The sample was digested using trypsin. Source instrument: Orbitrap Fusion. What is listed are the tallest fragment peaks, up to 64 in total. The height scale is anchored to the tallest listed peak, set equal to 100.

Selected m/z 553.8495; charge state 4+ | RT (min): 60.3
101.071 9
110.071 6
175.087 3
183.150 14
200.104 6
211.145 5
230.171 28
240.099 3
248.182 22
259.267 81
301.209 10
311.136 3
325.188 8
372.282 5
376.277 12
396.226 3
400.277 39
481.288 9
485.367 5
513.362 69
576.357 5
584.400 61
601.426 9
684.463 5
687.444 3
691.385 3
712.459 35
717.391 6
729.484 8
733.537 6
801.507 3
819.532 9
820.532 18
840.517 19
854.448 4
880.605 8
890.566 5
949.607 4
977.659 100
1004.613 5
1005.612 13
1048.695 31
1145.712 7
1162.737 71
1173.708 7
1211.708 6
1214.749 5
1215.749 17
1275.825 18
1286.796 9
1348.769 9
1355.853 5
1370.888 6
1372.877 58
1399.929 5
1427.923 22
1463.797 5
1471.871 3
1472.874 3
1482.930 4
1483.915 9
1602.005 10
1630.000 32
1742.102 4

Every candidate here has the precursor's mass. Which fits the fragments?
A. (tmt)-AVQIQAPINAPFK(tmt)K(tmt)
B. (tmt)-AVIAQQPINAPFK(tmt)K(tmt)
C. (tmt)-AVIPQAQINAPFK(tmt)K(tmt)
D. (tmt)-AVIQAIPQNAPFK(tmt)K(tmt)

Answer: B

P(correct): 0.99
What each peak is: {"y4": 977.659, "y6": 1162.737, "b3": 513.362, "b4": 584.400, "y8": 1372.877, "b2": 400.277, "b5": 712.459, "y5": 1048.695, "whole tag": 230.171, "b6": 840.517, "y7": 1275.825, "int PI-CO": 183.150, "y1": 376.277, "b1": 301.209, "y9-NH3": 1483.915, "imm(Q)": 101.071, "int PIN": 325.188, "y3": 880.605, "y6-NH3": 1145.712, "int AQ": 200.104, "y2": 733.537, "a5": 684.463, "y8-NH3": 1355.853, "a2": 372.282, "int PI": 211.145, "a3": 485.367, "int PINA": 396.226}